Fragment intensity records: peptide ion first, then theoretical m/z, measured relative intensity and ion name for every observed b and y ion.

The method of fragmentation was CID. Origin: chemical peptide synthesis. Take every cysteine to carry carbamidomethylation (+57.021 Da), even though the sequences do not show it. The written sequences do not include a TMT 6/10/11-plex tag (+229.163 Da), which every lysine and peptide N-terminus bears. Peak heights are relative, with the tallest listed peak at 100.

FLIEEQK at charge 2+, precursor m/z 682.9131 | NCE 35
376.276 34 y1
377.239 70 b1
438.255 1 y5^2+
490.323 94 b2
494.797 6 y6^2+
504.334 57 y2
603.407 73 b3
633.377 75 y3
732.449 66 b4
762.419 100 y4
861.492 57 b5
875.504 86 y5
988.588 76 y6
989.551 51 b6

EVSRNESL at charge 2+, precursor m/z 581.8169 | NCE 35
219.134 5 y2
351.211 24 b4^2+
359.213 28 b1
408.232 20 b5^2+
458.281 14 b2
472.754 100 b6^2+
516.270 27 b7^2+
545.313 16 b3
618.321 3 y5
701.414 5 b4
705.353 11 y6
804.421 27 y7
944.500 1 b6

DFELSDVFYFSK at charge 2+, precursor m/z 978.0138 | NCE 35
345.197 14 b1
376.276 18 y1
463.308 16 y2
492.266 8 b2
610.376 28 y3
611.321 10 y8^2+
621.308 37 b3
732.385 4 y10^2+
734.392 25 b4
773.440 24 y4
805.919 4 y11^2+
821.424 14 b5
920.508 48 y5
936.451 100 b6
1019.576 61 y6
1035.520 30 b7
1134.603 12 y7
1182.588 17 b8
1221.635 31 y8
1334.719 21 y9
1345.651 18 b9
1463.762 7 y10
1492.720 8 b10
1579.752 8 b11
1610.830 11 y11

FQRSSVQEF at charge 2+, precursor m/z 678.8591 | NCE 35
295.129 2 y2
374.719 5 b4^2+
377.239 11 b1
418.235 11 b5^2+
423.187 3 y3
467.769 12 b6^2+
505.297 9 b2
522.256 8 y4
531.798 48 b7^2+
596.320 100 b8^2+
661.398 22 b3
748.430 2 b4
835.462 5 b5
852.421 8 y7
934.531 14 b6
980.480 9 y8
1062.589 14 b7
1191.632 2 b8